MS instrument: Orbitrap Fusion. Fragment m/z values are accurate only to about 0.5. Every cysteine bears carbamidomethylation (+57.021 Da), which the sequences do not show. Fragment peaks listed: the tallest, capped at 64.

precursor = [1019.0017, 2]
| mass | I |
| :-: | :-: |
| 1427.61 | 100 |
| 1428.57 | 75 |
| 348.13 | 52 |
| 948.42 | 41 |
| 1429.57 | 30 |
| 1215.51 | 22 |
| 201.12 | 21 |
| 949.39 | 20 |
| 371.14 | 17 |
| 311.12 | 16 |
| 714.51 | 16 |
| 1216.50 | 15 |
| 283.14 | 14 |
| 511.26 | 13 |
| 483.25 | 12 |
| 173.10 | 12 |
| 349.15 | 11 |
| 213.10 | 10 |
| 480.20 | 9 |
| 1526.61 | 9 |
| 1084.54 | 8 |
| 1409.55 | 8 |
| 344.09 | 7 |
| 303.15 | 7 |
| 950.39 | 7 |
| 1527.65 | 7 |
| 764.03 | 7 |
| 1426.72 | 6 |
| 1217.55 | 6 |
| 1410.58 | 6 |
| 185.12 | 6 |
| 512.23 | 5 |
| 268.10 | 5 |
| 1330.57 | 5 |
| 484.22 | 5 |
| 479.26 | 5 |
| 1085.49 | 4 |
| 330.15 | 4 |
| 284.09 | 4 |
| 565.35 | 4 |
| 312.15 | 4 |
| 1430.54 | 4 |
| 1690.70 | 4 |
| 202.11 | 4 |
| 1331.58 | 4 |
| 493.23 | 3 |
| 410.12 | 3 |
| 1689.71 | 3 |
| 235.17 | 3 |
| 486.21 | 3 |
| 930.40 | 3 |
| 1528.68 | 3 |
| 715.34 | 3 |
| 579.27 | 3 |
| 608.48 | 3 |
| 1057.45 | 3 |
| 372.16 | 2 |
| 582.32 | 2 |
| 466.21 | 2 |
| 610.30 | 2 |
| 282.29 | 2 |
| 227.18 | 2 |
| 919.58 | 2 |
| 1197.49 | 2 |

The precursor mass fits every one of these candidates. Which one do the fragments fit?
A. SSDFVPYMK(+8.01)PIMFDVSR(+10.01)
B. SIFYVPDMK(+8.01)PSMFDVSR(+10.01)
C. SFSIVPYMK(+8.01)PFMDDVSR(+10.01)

The answer is B. Matches among the b and y ions: 4 for A, 17 for B and 4 for C.

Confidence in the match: high
Marked peaks: 1427.61: y12; 1428.57: y12 isotope; 348.13: b3; 948.42: y8; 1215.51: y10; 201.12: b2; 949.39: y8 isotope; 371.14: y3; 714.51: y12++; 1216.50: y10 isotope; 511.26: b4; 483.25: a4; 173.10: a2; 1526.61: y13; 1084.54: y9; 1409.55: y12-H2O; 1527.65: y13 isotope; 764.03: y13++; 185.12: y1; 512.23: b4 isotope; 1330.57: y11; 1085.49: y9 isotope; 330.15: b3-H2O; 1690.70: y14 isotope; 1331.58: y11 isotope; 493.23: b4-H2O; 1689.71: y14; 486.21: y4; 930.40: y8-H2O; 608.48: y10++; 372.16: y3 isotope; 582.32: a5; 610.30: b5; 1197.49: y10-H2O